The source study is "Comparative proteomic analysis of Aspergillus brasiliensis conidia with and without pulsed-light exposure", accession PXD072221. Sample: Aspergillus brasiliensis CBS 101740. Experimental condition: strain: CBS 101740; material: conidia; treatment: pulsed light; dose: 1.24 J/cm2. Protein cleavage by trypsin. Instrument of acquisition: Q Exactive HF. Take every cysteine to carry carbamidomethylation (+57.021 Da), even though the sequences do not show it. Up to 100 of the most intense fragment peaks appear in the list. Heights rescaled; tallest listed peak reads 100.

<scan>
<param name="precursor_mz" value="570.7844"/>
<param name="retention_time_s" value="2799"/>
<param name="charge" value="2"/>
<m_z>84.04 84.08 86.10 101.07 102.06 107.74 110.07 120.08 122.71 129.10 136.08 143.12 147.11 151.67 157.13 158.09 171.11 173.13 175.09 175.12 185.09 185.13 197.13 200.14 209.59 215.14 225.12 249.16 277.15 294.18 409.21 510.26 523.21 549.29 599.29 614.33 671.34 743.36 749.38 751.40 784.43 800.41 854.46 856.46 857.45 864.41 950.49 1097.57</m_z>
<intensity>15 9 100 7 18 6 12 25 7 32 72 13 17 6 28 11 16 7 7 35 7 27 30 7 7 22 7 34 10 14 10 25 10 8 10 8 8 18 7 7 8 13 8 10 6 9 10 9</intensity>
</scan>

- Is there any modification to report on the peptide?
  Yes. On the peptide: oxidation on M6.

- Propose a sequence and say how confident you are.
  YLDLIM(+15.99)NDK
Probability: 98%
Lower-ranked matches: none

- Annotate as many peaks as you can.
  {"y1": 147.11, "y4": 523.21, "y6": 749.38, "y7": 864.41, "b2": 277.15, "y1-H2O": 129.10, "y7-CH4SO": 800.41, "a2": 249.16, "imm K-NH3": 84.08, "imm L/I": 86.10, "imm Y": 136.08}

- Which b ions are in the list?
  b2.

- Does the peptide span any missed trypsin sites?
  No missed cleavages.